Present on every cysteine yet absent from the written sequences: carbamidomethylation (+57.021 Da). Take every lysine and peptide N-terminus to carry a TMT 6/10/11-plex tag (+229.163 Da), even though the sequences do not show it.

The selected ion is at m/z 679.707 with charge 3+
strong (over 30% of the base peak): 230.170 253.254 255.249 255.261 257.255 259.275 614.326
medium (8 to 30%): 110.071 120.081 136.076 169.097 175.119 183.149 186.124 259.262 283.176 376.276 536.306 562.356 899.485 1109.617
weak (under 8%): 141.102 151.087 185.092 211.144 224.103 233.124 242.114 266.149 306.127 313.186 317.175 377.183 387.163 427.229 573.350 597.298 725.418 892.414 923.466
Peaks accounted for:
136.076,immonium Y
175.119,y1
230.170,cleaved tag
387.163,y3-17
573.350,b7^2+
597.298,y5-17
614.326,y5
892.414,y7
Candidates, best first:
  KVGSISDYDPINDR	low
Measured neutral mass: 2036.099 Da

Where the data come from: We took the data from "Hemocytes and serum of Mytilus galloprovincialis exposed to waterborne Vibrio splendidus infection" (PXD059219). Derived from Mytilus galloprovincialis. Hemolymph pools centrifuged into hemocytes and serum; urea/thiourea/CHAPS lysis, acetone precipitation, TCEP/IAA, trypsin digestion; TMT-10plex labelling (5 control, 5 infected), high-pH reversed-phase fractionation into 8 fractions; nanoLC-MS/MS on LTQ-Orbitrap Elite. Sample conditions: run type: fraction series; material: hemocytes; tmt mix: 5 control and 5 Vibrio splendidus infected pools; fraction: high pH fraction 5. Digest: trypsin. Instrument for these spectra: LTQ Orbitrap Elite.